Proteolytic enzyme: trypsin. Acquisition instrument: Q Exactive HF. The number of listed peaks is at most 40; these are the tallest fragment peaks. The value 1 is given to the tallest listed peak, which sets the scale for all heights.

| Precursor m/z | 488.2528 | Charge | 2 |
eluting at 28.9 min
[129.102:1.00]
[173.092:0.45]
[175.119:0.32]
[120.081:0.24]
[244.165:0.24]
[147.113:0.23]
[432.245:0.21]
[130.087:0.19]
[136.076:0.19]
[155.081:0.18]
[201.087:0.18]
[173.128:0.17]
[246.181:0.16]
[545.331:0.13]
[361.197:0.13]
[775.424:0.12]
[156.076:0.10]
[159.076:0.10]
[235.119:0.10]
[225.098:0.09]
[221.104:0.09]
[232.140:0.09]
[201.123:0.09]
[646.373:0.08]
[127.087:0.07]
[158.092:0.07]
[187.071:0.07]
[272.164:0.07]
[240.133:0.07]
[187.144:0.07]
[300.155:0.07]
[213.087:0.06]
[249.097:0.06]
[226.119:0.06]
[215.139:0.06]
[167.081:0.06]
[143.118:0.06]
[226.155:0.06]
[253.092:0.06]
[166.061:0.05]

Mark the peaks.
147.113 is y1 | 246.181 is y2 | 432.245 is y4 | 545.331 is y5 | 646.373 is y6 | 775.424 is y7 | 201.087 is b2 | 129.102 is y1-H2O | 130.087 is y1-NH3 | 173.092 is a2 | 300.155 is int. LGE

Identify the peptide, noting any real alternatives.
AEETLGEVK
Confidence in the match: 99%

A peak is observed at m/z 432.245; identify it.
Peak m/z 432.245 -> y4: the last 4 residues (GEVK), charge 1+.